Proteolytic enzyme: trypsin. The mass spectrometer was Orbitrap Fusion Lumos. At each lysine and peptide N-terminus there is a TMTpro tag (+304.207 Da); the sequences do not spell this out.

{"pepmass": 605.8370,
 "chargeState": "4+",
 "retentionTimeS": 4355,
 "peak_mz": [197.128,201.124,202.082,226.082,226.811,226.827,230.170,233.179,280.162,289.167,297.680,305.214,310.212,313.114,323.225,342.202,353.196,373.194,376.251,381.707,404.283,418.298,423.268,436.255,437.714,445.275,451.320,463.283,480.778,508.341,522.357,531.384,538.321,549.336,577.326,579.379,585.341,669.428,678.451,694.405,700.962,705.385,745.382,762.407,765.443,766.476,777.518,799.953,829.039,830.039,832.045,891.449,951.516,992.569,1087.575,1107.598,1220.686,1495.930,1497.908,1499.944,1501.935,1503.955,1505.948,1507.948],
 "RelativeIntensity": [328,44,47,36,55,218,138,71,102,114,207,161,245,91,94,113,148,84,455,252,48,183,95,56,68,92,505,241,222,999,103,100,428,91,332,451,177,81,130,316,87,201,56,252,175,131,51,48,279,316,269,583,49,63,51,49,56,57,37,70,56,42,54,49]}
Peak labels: 451.320: y1 +K, 508.341: y2 +G, 579.379: y3 +A, 694.405: y4 +D, 765.443: y5 +A, 992.569: y7 +IN, 1107.598: y8 +D, 1220.686: y9 +L, 376.251: b1 +A, 463.283: b2 +S, 577.326: b3 +N, 705.385: b4 +Q, 762.407: b5 +G, 891.449: b6 +E, 1087.575: b8 +PV, 445.275: b2-H2O, 745.382: b5-NH3, 549.336: a3, 197.128: int(PV), 202.082: int(SN), 310.212: int(PVI), 342.202: int(ILD), 538.321: int(PVILD), 305.214: intact tag
Match: ASNQGEPVILDINADAGK
Conf.: firm
Monoisotopic mass: 2419.3204 Da | Precursor error: -0.6 ppm | Share of listed intensity explained: 58% | Cleavages seen: 15 of 17